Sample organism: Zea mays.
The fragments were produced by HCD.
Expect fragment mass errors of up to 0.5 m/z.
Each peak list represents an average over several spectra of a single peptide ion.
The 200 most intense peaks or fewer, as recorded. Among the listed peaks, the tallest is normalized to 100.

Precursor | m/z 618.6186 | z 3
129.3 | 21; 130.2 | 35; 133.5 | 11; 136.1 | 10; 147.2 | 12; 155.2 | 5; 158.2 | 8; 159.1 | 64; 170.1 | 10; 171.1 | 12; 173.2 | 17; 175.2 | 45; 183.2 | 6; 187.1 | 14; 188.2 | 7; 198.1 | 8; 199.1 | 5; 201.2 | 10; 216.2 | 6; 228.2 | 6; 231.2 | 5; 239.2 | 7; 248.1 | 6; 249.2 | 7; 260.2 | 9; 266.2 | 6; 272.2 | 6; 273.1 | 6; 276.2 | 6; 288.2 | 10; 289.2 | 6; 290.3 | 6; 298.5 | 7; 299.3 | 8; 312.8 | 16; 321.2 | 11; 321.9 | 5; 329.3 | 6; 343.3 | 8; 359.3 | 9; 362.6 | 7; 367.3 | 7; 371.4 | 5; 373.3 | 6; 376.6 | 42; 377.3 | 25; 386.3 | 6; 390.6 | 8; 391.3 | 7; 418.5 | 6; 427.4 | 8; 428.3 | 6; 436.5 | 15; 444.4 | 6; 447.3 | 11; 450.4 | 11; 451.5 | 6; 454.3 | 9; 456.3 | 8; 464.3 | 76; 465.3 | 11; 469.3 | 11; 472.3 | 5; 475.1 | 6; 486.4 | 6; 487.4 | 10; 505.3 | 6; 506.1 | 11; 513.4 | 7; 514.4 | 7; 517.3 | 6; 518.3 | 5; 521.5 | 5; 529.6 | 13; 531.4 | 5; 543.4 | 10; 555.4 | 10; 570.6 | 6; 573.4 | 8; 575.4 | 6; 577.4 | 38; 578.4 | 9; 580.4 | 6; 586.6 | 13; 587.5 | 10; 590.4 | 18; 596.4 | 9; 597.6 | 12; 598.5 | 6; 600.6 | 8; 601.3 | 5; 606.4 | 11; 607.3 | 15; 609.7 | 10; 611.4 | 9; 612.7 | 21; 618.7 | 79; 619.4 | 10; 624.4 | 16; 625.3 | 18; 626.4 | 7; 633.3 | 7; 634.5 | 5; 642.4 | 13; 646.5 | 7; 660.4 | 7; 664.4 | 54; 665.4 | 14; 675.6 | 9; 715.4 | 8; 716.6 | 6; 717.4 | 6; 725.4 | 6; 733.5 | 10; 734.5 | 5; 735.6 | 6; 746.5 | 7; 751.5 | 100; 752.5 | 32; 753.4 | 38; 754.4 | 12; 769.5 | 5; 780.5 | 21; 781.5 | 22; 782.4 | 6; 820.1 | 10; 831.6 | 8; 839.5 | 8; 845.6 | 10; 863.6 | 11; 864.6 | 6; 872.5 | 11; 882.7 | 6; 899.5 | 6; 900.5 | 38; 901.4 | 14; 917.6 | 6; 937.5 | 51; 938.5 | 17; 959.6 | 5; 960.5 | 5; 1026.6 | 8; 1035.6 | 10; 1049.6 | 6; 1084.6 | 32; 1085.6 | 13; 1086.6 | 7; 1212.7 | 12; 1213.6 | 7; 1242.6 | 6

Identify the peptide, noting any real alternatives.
{"QSTSTHQFWSSISSDR": "high"}

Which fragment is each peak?
158.2 y1-17; 159.1 immonium W; 175.2 y1; 198.1 b2-18; 216.2 b2; 290.3 y2; 359.3 y3-18; 377.3 y3; 447.3 y4-17; 450.4 b8-18^2+; 464.3 y4; 465.3 y4 M+1; 469.3 y8^2+; 505.3 b5; 577.4 y5; 578.4 y5 M+1; 612.7 precursor-18^3+; 624.4 b6-18; 625.3 b6-17; 626.4 b6-17 M+1; 642.4 b6; 664.4 y6; 665.4 y6 M+1; 675.6 y11^2+; 733.5 y7-18; 751.5 y7; 752.5 y7 M+1; 753.4 b7-17; 754.4 b7-17 M+1; 769.5 y13^2+; 820.1 y14^2+; 863.6 y15^2+; 899.5 b8-18; 917.6 b8; 937.5 y8; 938.5 y8 M+1; 1084.6 y9; 1212.7 y10; 1213.6 y10 M+1

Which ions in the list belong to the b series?
b2, b5, b6 and b8.